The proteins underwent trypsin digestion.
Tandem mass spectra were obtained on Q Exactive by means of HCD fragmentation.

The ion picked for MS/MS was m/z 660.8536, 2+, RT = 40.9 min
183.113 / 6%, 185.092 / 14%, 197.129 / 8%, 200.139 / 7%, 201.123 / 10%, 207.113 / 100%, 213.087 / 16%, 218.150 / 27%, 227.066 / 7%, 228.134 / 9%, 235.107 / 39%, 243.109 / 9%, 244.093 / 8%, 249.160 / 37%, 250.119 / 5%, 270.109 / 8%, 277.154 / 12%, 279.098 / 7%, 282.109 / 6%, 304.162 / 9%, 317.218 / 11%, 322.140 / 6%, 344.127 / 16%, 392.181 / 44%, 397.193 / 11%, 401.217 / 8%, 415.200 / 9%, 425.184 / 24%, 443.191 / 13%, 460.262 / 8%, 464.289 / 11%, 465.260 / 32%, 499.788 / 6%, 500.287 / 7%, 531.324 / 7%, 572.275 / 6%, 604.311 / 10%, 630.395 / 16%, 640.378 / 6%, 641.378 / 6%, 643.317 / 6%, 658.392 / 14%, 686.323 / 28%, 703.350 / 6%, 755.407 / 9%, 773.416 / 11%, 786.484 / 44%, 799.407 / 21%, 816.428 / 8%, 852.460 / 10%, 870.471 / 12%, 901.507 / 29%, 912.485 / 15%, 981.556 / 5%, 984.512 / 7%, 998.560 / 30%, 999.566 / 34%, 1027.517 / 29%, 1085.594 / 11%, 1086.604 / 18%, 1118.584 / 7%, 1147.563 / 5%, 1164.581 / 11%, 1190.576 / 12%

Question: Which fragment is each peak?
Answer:
mz,ion
304.162,y2 +ER
460.262,y3 +R
703.350,y5 +NE
816.428,y6 +L
465.260,y7++ +L
604.311,y9++ +YD
277.154,b2 +LY
392.181,b3 +D
572.275,y4-NH3
686.323,y5-NH3
799.407,y6-NH3
912.485,y7-NH3
1027.517,y8-NH3
1190.576,y9-NH3
249.160,a2

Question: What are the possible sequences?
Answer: LYDLLNERER
Estimated confidence: 90%

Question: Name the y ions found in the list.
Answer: y2, y3, y5, y6, y7 and y9.